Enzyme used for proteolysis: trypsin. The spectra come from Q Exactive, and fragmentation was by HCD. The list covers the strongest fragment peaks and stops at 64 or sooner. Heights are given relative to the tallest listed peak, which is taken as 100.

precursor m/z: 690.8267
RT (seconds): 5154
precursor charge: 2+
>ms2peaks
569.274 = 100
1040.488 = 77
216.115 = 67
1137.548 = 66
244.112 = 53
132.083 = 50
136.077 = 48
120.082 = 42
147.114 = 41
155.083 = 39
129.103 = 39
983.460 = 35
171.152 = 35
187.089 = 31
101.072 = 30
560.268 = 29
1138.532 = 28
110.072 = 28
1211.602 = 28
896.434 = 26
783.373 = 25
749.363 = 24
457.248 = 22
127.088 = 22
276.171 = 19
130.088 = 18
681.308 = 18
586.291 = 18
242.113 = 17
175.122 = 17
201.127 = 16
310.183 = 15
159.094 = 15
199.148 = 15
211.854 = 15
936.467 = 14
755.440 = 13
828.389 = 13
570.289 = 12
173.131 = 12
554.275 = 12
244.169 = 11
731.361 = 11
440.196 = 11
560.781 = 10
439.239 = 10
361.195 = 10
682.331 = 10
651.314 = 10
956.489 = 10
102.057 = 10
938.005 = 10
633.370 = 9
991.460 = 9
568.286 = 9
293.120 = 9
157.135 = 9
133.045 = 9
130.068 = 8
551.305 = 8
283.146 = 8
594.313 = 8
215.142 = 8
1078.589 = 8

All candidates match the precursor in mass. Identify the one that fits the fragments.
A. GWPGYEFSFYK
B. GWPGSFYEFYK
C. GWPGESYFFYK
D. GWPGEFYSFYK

Select B (GWPGSFYEFYK). For the b and y ions, the match counts are 7 for A, 10 for B, 7 for C and 7 for D.

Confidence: 0.99
Peak assignments:
imm. E	102.057
imm. F	120.082
internal PG-CO	127.088
y(1)-H2O	129.103
y(1)-NH3	130.088
imm. Y	136.077
y(1)	147.114
internal PG	155.083
imm. W	159.094
a(2)	216.115
b(2)	244.112
internal YE	293.120
y(2)	310.183
y(3)-H2O	439.239
y(6)-NH3(2+)	440.196
y(3)	457.248
y(9)-H2O(2+)	560.268
y(4)-H2O	568.286
y(9)(2+)	569.274
y(4)	586.291
y(5)-H2O	731.361
y(5)	749.363
y(6)	896.434
y(7)	983.460
y(8)	1040.488
y(9)	1137.548